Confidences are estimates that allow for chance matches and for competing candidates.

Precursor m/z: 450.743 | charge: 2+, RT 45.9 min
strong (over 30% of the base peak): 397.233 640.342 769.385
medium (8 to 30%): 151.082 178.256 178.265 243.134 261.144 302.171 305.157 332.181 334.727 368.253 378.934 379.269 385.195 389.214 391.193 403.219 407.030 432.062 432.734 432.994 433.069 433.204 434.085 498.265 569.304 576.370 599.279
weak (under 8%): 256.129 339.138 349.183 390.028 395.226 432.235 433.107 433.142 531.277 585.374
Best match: QQIQAAEI, 75%; AAAAAAAAAEL, 10%; GKSPAQAEL, 10%
Another sequence also explains some of the peaks.
Measured neutral mass: 899.471 Da
Fragment matches for the first candidate: b7 769.385; b6 640.342; y2-H2O 243.134; y2 261.144; b4 498.265; b5 569.304; y4 403.219; y3 332.181; y5 531.277

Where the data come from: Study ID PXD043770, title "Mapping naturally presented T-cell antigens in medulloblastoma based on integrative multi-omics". Sample origin: Homo sapiens. The sample: material: brain tumor tissue; clinical group: medulloblastoma; extract: HLA class I immunoprecipitation (W6/32). Proteolytic digestion was not part of the sample preparation. Instrument and fragmentation method: Orbitrap Fusion Lumos, CID.